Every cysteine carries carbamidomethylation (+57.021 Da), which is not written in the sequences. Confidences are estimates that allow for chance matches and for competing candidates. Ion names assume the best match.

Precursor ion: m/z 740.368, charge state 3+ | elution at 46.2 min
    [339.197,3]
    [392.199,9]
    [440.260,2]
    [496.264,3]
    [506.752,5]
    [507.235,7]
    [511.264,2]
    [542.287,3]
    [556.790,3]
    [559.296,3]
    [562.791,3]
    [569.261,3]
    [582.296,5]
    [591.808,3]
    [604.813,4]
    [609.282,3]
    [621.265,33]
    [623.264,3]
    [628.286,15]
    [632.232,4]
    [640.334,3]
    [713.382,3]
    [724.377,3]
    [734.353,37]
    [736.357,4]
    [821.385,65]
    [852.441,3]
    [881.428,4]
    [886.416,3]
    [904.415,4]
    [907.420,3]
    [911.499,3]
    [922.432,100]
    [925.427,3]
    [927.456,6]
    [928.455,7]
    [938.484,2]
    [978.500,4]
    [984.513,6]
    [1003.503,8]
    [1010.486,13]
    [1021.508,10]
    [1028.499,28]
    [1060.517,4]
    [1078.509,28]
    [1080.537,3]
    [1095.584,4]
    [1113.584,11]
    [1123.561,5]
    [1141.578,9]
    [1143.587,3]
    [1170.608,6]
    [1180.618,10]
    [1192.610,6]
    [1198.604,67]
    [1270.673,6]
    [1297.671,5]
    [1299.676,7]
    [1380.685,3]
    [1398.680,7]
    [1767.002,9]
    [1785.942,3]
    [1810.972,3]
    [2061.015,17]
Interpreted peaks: y4 at 392.199 | b10-NH3++ at 562.791 | y6 at 621.265 | b6 at 628.286 | b12-H2O++ at 640.334 | y7 at 734.353 | y8 at 821.385 | y9-H2O at 904.415 | y9 at 922.432 | b8 at 927.456 | b8 13C at 928.455 | y10-H2O at 1003.503 | b9-H2O at 1010.486 | y10 at 1021.508 | b9 at 1028.499 | y11-H2O at 1060.517 | y11 at 1078.509 | a10 at 1113.584 | b10-H2O at 1123.561 | b10 at 1141.578 | a11 at 1170.608 | b11 at 1198.604 | b12 at 1297.671 | y19 at 2061.015
ID: SAFNAHIWTLGVTSLNDGGMK (confidence 99%)
Modifications: none
Theoretical neutral mass: 2218.0841 Da
Explained intensity: 75%
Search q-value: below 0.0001
From protein: Hypothetical lipoprotein (Fjoh_1407, A5FK33)
Residues: 296-316
Residues the ladder does not order: S1-A2, F3-H6, I7-W8, N16-D17, G18-K21

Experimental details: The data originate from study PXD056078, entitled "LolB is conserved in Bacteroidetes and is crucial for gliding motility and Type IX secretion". The sample was taken from Flavobacterium johnsoniae. Proteins were subjected to digestion with trypsin. The peptides were measured on timsTOF Pro.